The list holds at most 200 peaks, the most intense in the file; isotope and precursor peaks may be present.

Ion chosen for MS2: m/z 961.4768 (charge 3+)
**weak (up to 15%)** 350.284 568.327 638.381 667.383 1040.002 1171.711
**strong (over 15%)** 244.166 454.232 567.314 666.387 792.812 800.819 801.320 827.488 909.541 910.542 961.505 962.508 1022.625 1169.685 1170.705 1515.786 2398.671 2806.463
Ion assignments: y2 +PK = 244.166, y8 = 909.541, y9 +I = 1022.625, y10 +F = 1169.685, b14 2+ = 800.819, int PLNE = 454.232, int PLNEL = 567.314, int PLNELV = 666.387, b14 2+ M+1 = 801.320, y8 M+1 = 910.542
Candidates:
- NNHSTNQQNDADNFLFIPLNELVPK (low, 60%)
Measured neutral mass: 2881.409 Da

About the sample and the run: Recorded for this sample: organism: Plasmodium falciparum; strain: NF54; extract: streptavidin pull-down of biotinylated proteins; method: nanoLC-MS/MS Orbitrap Exploris 480 DDA positive mode. Peptides were produced with trypsin as the protease. Fragmentation was done with HCD.